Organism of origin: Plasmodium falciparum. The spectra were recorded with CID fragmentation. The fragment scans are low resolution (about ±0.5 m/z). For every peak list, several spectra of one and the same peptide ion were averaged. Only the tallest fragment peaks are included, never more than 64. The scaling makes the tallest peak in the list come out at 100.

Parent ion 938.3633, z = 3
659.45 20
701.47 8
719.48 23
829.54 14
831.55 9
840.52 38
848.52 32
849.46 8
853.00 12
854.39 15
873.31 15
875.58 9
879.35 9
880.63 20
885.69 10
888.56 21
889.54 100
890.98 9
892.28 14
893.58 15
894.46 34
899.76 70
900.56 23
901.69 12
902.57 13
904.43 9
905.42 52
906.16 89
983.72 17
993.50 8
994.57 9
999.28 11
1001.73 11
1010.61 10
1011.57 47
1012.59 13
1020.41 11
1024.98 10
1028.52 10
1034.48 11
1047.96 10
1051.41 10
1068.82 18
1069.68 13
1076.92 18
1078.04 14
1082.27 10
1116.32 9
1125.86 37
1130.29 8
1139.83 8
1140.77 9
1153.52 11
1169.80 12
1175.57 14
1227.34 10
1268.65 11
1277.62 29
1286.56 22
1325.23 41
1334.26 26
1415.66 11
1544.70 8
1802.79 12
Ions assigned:
- y6, 719.48
- y7, 848.52
- y8, 1011.57
- y14++, 893.58
- b6, 659.45
- b9, 1028.52
- b11, 1286.56
- b12, 1415.66
- b13, 1544.70
- b15, 1802.79
- b16++, 983.72
- b17++, 1047.96
- b20++, 1227.34
- b21++, 1277.62
- y6-H2O, 701.47
- b15-H3PO4++, 853.00
- b17-H3PO4++, 999.28
- b22-H2O++, 1325.23
- y16++ or y8-NH3, 994.57
- prec-H3PO4+++, 906.16
- y7 iso1, 849.46
- y8 iso1, 1012.59
Ranking:
  EGMEVLS[Phospho]SDEEEEEEYEEDNTLK [0.60]
  EGMEVLSS[Phospho]DEEEEEEYEEDNTLK [0.30]
Too few site-determining ions to place the modification firmly.